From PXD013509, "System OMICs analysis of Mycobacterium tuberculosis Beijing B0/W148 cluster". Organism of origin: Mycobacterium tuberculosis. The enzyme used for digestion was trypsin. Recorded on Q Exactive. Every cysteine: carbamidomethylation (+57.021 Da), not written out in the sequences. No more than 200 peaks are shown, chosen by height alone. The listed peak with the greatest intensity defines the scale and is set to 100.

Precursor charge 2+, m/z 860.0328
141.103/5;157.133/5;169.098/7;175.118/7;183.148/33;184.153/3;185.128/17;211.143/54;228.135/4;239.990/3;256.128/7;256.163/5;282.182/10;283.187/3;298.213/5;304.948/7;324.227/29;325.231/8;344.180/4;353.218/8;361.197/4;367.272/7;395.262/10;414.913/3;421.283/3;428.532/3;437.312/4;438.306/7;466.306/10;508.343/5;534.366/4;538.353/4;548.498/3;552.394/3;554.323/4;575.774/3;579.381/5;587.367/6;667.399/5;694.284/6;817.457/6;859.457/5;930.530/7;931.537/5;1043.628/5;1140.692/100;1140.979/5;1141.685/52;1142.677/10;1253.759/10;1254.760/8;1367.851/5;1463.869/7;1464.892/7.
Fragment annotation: 175.118 -> y1 | 361.197 -> y2 | 587.367 -> y4 | 817.457 -> y6 | 930.530 -> y7 | 1043.628 -> y8 | 1140.692 -> y9 | 1253.759 -> y10 | 1463.869 -> y12 | 185.128 -> b2 | 256.163 -> b3 | 353.218 -> b4 | 466.306 -> b5 | 579.381 -> b6 | 157.133 -> a2 | 438.306 -> a5 | 141.103 -> int. AP-CO | 169.098 -> int. AP | 183.148 -> int. PL-CO | 211.143 -> int. PL | 282.182 -> int. APL | 324.227 -> int. PLL | 344.180 -> int. ITE | 395.262 -> int. APLL | 421.283 -> int. PLLP | 437.312 -> int. LLPL | 534.366 -> int. PLLPL | 667.399 -> int. PLITEI | 184.153 -> int. PL-CO isotope | 283.187 -> int. APL isotope | 325.231 -> int. PLL isotope | 931.537 -> y7 isotope | 1141.685 -> y9 isotope | 1254.760 -> y10 isotope
Putative peptide: LAAPLLPLITEIIWR
ID confidence: 99%
Not ruled out: n/a
Modified residues: none; Formula: C84H139N19O19; Calculated mass: 1718.0495 Da; Mass error: +0.9 ppm; Intensity explained: 82%; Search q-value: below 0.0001; Measured neutral mass: 1718.051 Da